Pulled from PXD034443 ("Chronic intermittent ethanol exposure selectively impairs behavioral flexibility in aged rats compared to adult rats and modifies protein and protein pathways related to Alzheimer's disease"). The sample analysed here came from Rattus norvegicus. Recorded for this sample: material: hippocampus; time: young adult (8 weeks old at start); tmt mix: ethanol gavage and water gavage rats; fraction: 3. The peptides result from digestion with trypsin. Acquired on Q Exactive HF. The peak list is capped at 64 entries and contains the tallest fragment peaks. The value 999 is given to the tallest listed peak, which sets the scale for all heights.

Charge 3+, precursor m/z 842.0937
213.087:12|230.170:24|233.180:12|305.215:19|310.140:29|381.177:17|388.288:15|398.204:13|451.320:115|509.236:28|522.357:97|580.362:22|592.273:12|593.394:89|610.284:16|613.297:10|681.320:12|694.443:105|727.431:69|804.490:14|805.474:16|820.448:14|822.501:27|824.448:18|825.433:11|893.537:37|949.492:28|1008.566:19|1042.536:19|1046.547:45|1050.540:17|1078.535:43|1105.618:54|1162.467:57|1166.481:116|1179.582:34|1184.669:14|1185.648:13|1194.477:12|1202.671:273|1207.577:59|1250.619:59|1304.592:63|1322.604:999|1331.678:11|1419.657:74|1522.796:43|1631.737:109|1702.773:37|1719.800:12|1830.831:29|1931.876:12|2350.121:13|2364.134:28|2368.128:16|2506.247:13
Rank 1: [TMTpro]-RTEEEEEDPPDAQTAAK[TMTpro] - 0.99
Mods: a TMTpro tag on the N-terminus and a TMTpro tag on K17; Molecular formula: C93[13C]14H172N24[15N]4O41; Monoisotopic mass: 2523.2586 Da; Error: +0.3 ppm; Intensity explained: 79%; Bonds covered: 13 of 16; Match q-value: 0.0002; From protein: Regulator of G-protein signaling 10 (Rgs10, P49806); Protein's organism: Rattus norvegicus; Stretches of unproven order: R1-E4
Labelled peaks: 451.32 y1, 522.36 y2, 593.39 y3, 694.44 y4, 822.50 y5, 893.54 y6, 1008.57 y7, 1105.62 y8, 1202.67 y9, 820.45 b4, 949.49 b5, 1078.54 b6, 1207.58 b7, 1322.60 b8, 1419.66 b9, 1631.74 b11, 1702.77 b12, 1830.83 b13, 1931.88 b14, 804.49 y5-H2O, 805.47 y5-NH3, 1184.67 y9-H2O, 1185.65 y9-NH3, 1304.59 b8-H2O, 1050.54 a6, 1179.58 a7, 213.09 int(DP), 310.14 int(DPP), 381.18 int(PPDA), 509.24 int(PPDAQ), 610.28 int(PPDAQT), 305.22 cleaved tag